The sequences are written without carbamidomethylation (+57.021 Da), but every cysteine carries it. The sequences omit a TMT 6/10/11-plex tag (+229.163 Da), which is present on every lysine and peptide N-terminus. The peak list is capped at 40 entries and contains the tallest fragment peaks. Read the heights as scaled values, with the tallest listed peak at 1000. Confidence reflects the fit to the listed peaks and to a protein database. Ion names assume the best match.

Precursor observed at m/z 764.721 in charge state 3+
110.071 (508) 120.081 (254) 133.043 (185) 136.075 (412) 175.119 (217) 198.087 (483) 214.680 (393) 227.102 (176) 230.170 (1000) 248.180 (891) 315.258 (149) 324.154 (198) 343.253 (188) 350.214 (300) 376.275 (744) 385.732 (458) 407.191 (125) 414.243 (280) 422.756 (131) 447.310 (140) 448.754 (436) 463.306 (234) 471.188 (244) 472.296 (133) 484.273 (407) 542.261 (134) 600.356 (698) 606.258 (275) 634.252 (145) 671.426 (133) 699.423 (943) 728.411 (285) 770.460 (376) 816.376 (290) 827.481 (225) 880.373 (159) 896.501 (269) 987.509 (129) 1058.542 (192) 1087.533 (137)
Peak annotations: 880.373 (y7); 472.296 (b2 +EL); 600.356 (b4 +AG); 699.423 (b5 +V); 770.460 (b6 +A); 827.481 (b7 +G); 987.509 (b8 +C); 1058.542 (b9 +A); 816.376 (y7-CH4SO); 671.426 (a5); 324.154 (int PPE); 471.188 (int PPEM(ox)); 634.252 (int PPEM(ox)Y); 133.043 (imm C(cam)); 136.075 (imm Y); 230.170 (cleaved tag)
Candidate sequences:
1) ELAGVAGCAVAIAPPEM(ox)YID | 0.85
Elemental formula: C98[13C]4H163N22[15N]O32S2
Monoisotopic mass: 2291.1380 Da
Intensity explained: 42%
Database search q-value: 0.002
Neutral mass: 2291.141 Da
Termini: one end was not made by the enzyme
Residues whose order the peaks leave open: E1-L2, A3-G4, V10-A13, P14-D20

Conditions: Proteins were digested with trypsin.